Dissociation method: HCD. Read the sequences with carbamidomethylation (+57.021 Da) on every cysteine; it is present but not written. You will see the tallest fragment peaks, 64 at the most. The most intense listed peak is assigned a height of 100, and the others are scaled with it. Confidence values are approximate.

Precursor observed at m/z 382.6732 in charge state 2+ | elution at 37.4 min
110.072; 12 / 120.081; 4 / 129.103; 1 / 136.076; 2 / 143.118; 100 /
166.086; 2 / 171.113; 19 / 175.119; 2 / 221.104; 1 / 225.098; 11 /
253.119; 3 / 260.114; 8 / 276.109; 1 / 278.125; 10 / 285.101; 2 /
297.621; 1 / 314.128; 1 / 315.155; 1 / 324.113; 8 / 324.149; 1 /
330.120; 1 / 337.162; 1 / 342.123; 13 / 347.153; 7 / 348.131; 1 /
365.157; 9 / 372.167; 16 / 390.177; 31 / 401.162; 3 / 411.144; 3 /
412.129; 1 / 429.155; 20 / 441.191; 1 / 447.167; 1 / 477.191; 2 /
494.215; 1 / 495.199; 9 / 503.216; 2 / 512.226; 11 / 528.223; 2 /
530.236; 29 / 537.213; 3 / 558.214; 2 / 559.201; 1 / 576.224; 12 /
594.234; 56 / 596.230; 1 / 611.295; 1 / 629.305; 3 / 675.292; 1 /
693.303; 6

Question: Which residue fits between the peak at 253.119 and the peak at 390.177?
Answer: The spacing of 137.058 matches histidine (H), whose residue mass is 137.059.

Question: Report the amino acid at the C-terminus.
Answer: That is phenylalanine (F).

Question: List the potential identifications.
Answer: AVGM[Oxidation]HSF
Certainty: 99%

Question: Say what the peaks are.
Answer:
- imm H, 110.072
- imm F, 120.081
- a2, 143.118
- y1, 166.086
- b2, 171.113
- internal-HS, 225.098
- y2, 253.119
- internal-M[Oxidation]H, 285.101
- y5 2+, 297.621
- y6-CH4SO 2+, 315.155
- internal-GM[Oxidation]H, 342.123
- y6 2+, 347.153
- y3-H2O, 372.167
- y3, 390.177
- internal-GM[Oxidation]HS, 429.155
- internal-VGM[Oxidation]H, 441.191
- b5-H2O, 494.215
- b5, 512.226
- y5-CH4SO, 530.236
- y4, 537.213
- y5-H2O, 576.224
- y5, 594.234
- y6-CH4SO, 629.305
- y6-H2O, 675.292
- y6, 693.303